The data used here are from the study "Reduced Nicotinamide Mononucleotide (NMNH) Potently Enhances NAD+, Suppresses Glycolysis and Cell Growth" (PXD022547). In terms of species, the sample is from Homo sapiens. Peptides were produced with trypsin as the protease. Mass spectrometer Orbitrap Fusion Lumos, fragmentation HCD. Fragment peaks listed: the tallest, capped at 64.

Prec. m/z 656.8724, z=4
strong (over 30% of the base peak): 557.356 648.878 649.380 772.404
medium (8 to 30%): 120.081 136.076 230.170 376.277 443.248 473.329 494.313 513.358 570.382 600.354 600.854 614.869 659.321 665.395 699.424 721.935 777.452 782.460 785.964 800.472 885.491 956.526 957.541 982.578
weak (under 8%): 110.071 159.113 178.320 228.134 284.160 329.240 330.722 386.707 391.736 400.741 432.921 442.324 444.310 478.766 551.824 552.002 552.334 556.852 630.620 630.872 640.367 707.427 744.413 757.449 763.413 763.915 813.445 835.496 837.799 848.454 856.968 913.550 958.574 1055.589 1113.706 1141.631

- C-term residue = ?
  Lysine [K].

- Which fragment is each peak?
  y1+ +K(+229.16) (376.28) | y3++ +RQ (330.72) | y6++ +VLD (494.31) | y7++ +D (551.82) | y8++ +P (600.35) | y9++ +P (648.88) | y9+++ (432.92) | y11++ +ND (763.41) | b1+ +(+229.16)-V (329.24) | b2+ +L (442.32) | b3+ +A (513.36) | b4+ +G (570.38) | b5+ +E (699.42) | b6+ +T (800.47) | b7+ +L (913.55) | y4-H2O+ (757.45) | y9-NH3++ (640.37) | b6-H2O+ (782.46) | b8-H2O+ (982.58) | whole tag (230.17) | y8++ iso1 (600.85) | y9++ iso1 (649.38) | y11++ iso1 (763.92)

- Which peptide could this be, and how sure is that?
  (+229.16)-VLAGETLSVNDPPDVLDRQK(+229.16)
Probability: 0.99

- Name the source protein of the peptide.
  Interleukin enhancer-binding factor 3 (ILF3, Q12906), residues 183 to 202.

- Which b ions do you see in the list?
  b1, b2, b3, b4, b5, b6 and b7.

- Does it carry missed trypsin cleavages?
  Yes: after R18 (1 in all).